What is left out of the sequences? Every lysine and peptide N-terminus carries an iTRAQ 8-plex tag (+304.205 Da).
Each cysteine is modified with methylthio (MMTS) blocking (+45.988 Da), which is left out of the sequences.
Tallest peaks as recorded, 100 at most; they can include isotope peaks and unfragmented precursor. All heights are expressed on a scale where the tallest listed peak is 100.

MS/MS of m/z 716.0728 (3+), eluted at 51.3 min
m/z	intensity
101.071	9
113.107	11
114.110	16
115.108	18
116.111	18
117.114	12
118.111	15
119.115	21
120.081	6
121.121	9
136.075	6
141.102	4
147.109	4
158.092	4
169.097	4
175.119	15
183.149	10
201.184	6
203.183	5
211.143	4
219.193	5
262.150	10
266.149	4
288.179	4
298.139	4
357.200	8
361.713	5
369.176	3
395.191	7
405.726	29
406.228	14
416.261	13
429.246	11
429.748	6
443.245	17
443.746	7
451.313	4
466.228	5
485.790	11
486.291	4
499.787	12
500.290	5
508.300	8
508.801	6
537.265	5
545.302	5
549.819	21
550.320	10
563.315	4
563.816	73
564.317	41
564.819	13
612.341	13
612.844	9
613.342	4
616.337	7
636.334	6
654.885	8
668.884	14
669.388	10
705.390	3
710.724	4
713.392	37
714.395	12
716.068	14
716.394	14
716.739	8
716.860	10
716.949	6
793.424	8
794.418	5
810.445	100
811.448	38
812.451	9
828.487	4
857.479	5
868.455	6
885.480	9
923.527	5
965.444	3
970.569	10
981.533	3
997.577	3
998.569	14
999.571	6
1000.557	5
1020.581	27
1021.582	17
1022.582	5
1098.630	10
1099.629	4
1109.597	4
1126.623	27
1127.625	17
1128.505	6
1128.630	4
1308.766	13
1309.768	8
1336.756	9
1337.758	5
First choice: NRFYLQPLPPAEAAVR
Confidence in the match: confident
Competing matches: none in contention
Formula: C92[13C]7H156N27[15N]O25; Matched intensity: 82%; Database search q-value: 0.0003; Order taken from the database: N1-R2, A13-V15
Identified fragments: 810.445 y8; 563.816 b6(2+); 564.317 b6(2+)+i; 811.448 y8+i; 713.392 y7; 405.726 y8(2+); 1020.581 y10; 1126.623 b6; 119.115 tag reporter; 115.108 tag reporter; 116.111 tag reporter; 443.245 b4(2+); 1021.582 y10+i; 1127.625 b6+i; 114.110 tag reporter; 118.111 tag reporter; 175.119 y1; 406.228 y8(2+)+i; 716.068 parent(3+); 668.884 b8(2+); 998.569 b5; 564.819 b6(2+)+2i; 1308.766 a8; 612.341 b7(2+); 416.261 y4; 499.787 b5(2+); 714.395 y7+i; 117.114 tag reporter; 113.107 tag reporter; 970.569 a5; 1098.630 a6; 183.149 int. PL-28; 669.388 b8(2+)+i; 812.451 y8+2i; 121.121 tag reporter; 101.071 Q immonium; 885.480 b4; 612.844 b7(2+)+i; 1336.756 b8; 1309.768 a8+i; 357.200 y7(2+); 793.424 y8-17; 395.191 int. PPAE; 616.337 y6; 443.746 b4(2+)+i; 136.075 Y immonium; 999.571 b5+i; 868.455 b4-17; 923.527 y9; 537.265 int. PPAEAA; 466.228 int. PPAEA; 1337.758 b8+i; 500.290 b5(2+)+i; 1022.582 y10+2i; 361.713 b3(2+); 545.302 y5; 169.097 int. PA; 288.179 b2(2+); 1099.629 a6+i; 211.143 int. PL; 298.139 int. PAE; 266.149 int. PPA; 1128.630 b6+2i; 141.102 int. PA-28; 613.342 b7(2+)+2i; 1109.597 b6-17; 158.092 y1-17; 981.533 b5-17; 369.176 int. PAEA; 705.390 b3-17

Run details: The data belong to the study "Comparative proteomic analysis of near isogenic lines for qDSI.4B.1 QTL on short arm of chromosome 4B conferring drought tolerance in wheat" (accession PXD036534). Material from Triticum aestivum was analysed. Flag leaf protein extracted in SDS buffer, chloroform/methanol precipitated, trypsin digested, reduced/alkylated (TCEP/MMTS), iTRAQ 8-plex labelled and pooled; high-pH C18 fractionation into 12 fractions; nanoLC C18 on Q Exactive HF, data-dependent MS/MS. The sample: strain: near-isogenic line pair qDSI.4B.1-8; material: flag leaf; time: 7 days after anthesis; fraction: 8. Enzyme: trypsin. Instrument for these spectra: Q Exactive HF.